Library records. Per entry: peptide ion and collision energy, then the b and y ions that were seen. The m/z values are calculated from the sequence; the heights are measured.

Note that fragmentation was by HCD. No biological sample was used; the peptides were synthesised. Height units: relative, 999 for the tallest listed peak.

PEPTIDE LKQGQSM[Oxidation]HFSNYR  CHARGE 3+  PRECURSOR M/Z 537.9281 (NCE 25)
(175.1190 56) [y1] | (242.1863 289) [b2] |
(370.2449 94) [b3] | (412.1959 57) [y6 2+] |
(463.7293 75) [b8 2+] | (529.2296 139) [y8 2+] |
(539.2573 152) [y4] | (621.7697 435) [y10 2+] |
(685.7990 999) [y11 2+] | (749.8464 116) [y12 2+] |
(823.3846 34) [y6]

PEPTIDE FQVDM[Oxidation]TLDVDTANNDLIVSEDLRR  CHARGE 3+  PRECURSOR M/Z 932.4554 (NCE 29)
(175.1190 121) [y1] | (276.1343 999) [b2] |
(444.3041 125) [y3] | (550.8248 124) [y9 2+] |
(722.3812 126) [y12 2+] | (808.4235 349) [y14 2+] |
(865.9370 312) [y15 2+] | (915.4713 762) [y16 2+] |
(972.9847 623) [y17 2+] | (1029.5267 545) [y18 2+] |
(1080.0505 475) [y19 2+] | (1153.5682 218) [y20 2+] |
(1211.0818 423) [y21 2+] | (1260.6160 804) [y22 2+] |
(1324.6453 129) [y23 2+]

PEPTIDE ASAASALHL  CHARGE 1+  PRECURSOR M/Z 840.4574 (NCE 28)
(230.1135 31) [b3] | (269.1608 999) [y2] |
(301.1506 65) [b4] | (382.2449 271) [y3] |
(388.1827 64) [b5] | (453.2820 103) [y4] |
(459.2198 220) [b6] | (540.3140 89) [y5] |
(572.3038 192) [b7] | (611.3511 76) [y6] |
(682.3882 49) [y7] | (709.3628 508) [b8]

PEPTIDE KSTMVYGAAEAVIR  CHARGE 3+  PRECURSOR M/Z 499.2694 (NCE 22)
(159.0946 11) [b3 2+] | (175.1190 144) [y1] |
(194.1394 9) [y3 2+] | (229.6579 17) [y4 2+] |
(288.2030 225) [y2] | (294.1792 41) [y5 2+] |
(317.1819 6) [b3] | (329.6978 225) [y6 2+] |
(355.6807 52) [b6 2+] | (365.2163 60) [y7 2+] |
(384.1915 194) [b7 2+] | (387.2714 427) [y3] |
(393.7271 52) [y8 2+] | (419.7100 201) [b8 2+] |
(448.2224 79) [b4] | (455.2286 112) [b9 2+] |
(458.3085 999) [y4] | (475.2587 150) [y9 2+] |
(519.7499 117) [b10 2+] | (547.2908 526) [b5] |
(555.2684 63) [b11 2+] | (587.3511 936) [y5] |
(604.8026 7) [b12 2+] | (658.3882 608) [y6] |
(710.3542 197) [b6] | (729.4254 133) [y7] |
(767.3756 490) [b7] | (786.4468 325) [y8] |
(838.4128 739) [b8] | (909.4499 300) [b9] |
(949.5101 49) [y9] | (1038.4924 76) [b10] |
(1109.5295 50) [b11]